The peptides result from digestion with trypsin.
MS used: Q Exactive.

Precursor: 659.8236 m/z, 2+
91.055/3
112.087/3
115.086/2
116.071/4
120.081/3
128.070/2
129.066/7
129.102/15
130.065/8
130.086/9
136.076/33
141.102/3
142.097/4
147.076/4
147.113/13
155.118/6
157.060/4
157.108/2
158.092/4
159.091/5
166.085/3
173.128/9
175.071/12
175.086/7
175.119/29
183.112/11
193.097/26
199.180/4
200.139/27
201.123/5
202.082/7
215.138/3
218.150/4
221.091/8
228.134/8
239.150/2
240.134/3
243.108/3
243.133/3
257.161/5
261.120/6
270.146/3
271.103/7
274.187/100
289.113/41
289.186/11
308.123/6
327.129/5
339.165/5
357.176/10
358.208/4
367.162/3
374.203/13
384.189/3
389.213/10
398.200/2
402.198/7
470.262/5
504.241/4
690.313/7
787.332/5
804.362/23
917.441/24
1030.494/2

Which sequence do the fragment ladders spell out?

A neutral mass of 1317.633 Da follows from the precursor at m/z 659.8236 with charge 2+.

y series | from C-terminus | start H2O + H+ (19.018):
y1 175.119: +156.101 = R
y2 274.187: +99.068 = V
y3 389.213: +115.026 = D
y4 504.241: +115.028 = D
y5 690.313: +186.072 = W
y6 804.362: +114.049 = N
y7 917.441: +113.079 = L/I
Gap from the last y ion to MH+: 401.20 = a gap, not read here

b series | from N-terminus | start H+ (1.007):
b2 175.071: +174.064 = a mass that would fit A + C, or S + S
b3 289.113: +114.042 = N
b4 402.198: +113.085 = L/I

So far the sequence reads [174.064 Da]NLLNWDDVR, with masses in place of the unread parts. Any L could be I.

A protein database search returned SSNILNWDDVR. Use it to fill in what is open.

174.064: SS, 174.064 by calculation
The whole peptide comes to 1317.631 Da, against 1317.633 measured.

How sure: secure
Fragment matches:
y2 274.19
b3 289.11
y1 175.12
int NI-CO 200.14
y7 917.44
y6 804.36
a4 374.20
b2 175.07
y3 389.21
int NI 228.13
b4 402.20
int SN 202.08
b3-H2O 271.10
y5 690.31
a3 261.12
y2-NH3 257.16
y6-NH3 787.33
W immonium 159.09
a2 147.08
b2-H2O 157.06
y1-NH3 158.09
y4 504.24
b4-H2O 384.19
R-NH3 immonium 112.09
y1-H2O 157.11